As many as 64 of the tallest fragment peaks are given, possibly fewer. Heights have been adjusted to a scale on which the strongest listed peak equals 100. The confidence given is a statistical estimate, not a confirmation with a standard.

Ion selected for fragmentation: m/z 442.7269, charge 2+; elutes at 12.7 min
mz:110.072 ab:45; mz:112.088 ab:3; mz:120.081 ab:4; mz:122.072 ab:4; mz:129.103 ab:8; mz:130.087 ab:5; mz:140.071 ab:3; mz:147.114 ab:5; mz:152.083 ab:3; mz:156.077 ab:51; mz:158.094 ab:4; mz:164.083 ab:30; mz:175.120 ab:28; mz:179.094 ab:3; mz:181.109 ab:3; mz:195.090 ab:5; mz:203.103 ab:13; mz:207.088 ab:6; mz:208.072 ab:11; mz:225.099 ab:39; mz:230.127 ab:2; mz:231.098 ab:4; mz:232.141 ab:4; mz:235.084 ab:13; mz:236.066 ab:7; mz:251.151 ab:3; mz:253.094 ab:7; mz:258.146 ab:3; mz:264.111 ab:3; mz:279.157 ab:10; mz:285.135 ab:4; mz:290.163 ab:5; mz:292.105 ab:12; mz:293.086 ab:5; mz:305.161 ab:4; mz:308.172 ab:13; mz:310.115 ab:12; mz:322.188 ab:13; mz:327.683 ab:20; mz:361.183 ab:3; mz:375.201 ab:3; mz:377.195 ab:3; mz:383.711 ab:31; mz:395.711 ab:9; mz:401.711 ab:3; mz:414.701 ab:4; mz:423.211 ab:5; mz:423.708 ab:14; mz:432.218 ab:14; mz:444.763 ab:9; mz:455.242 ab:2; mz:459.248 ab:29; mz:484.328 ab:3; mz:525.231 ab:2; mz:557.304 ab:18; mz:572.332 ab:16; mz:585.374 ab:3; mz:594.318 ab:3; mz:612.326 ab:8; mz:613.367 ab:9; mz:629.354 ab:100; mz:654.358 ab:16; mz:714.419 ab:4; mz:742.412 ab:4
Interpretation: TEPPVEGR
Confidence in the match: 95%
Alternatives: none
Precursor error: -0.8 ppm
Share of listed intensity explained: 17%
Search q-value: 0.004
Precursor neutral mass: 883.439 Da
Ion assignments:
y1 175.120
y2 232.141
y3 361.183
y5 557.304
y5^2+ 279.157
y6 654.358
y6^2+ 327.683
b2 231.098
y1-NH3 158.094
a2 203.103
immonium R-NH3 112.088

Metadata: enzyme=trypsin. Fragment ions were generated by HCD.